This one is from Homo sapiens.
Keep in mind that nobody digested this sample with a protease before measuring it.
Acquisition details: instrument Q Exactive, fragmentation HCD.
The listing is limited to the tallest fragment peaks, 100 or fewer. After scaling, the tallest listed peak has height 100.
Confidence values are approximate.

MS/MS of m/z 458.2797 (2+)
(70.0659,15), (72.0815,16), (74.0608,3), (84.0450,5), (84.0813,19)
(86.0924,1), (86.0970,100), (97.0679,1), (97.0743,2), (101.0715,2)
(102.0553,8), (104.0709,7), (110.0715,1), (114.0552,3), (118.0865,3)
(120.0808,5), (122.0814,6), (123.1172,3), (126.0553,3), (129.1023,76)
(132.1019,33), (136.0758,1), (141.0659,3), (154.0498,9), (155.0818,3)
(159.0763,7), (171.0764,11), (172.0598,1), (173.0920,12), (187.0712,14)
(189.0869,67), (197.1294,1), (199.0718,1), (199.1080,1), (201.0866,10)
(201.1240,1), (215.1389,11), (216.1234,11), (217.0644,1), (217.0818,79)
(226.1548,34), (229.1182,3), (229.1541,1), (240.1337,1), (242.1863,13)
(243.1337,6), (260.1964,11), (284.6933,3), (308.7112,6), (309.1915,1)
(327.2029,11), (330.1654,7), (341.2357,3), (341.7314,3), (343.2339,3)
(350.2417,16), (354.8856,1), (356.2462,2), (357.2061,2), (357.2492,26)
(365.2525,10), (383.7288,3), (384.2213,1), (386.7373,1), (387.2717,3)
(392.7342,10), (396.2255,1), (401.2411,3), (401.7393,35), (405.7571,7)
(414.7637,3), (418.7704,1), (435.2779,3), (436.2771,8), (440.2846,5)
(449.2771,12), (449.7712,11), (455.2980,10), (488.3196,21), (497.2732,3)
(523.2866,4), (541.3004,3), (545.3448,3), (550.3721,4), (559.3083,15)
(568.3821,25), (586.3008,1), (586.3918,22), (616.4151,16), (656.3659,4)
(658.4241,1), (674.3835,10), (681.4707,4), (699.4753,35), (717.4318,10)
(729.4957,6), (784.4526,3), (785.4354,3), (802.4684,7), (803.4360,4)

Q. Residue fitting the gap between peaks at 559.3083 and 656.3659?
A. Delta = 97.0576; match: proline (P) (residue mass 97.0528).

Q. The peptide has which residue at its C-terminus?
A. Residue: leucine or isoleucine (L/I).

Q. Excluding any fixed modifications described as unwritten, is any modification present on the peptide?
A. No modification to report.

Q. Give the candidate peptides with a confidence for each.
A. SELKTPKL, very strong, 99%

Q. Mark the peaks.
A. 86.0970 is L/I immonium; 217.0818 is b2; 189.0869 is a2; 699.4753 is y6; 226.1548 is int PK; 132.1019 is y1; 357.2492 is y3; 568.3821 is y5-H2O; 586.3918 is y5; 84.0813 is K-NH3 immonium; 350.2417 is y6++; 559.3083 is b5; 70.0659 is P immonium; 242.1863 is y2-H2O; 449.2771 is precursor-H2O++; 215.1389 is int EL-CO; 260.1964 is y2; 327.2029 is int KTP; 392.7342 is b7++; 455.2980 is int KTPK; 102.0553 is E immonium; 330.1654 is b3; 405.7571 is y7-H2O++; 243.1337 is int EL; 440.2846 is y4-H2O; 84.0450 is E-H2O immonium; 681.4707 is y6-H2O; 656.3659 is b6; 784.4526 is b7; 414.7637 is y7++; 383.7288 is b7-H2O++; 541.3004 is b5-H2O; 341.2357 is y6-H2O++; 343.2339 is int LKT; 341.7314 is y6-NH3++; 74.0608 is T immonium; 284.6933 is y5-H2O++; 384.2213 is b7-NH3++; 309.1915 is int KTP-H2O; 199.1080 is int TP; 199.0718 is b2-H2O

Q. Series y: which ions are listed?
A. y1, y2, y3, y5, y6 and y7.

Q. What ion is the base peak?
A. The annotation at m/z 86.0970 is L/I immonium, which stands for the immonium ion of leucine or isoleucine.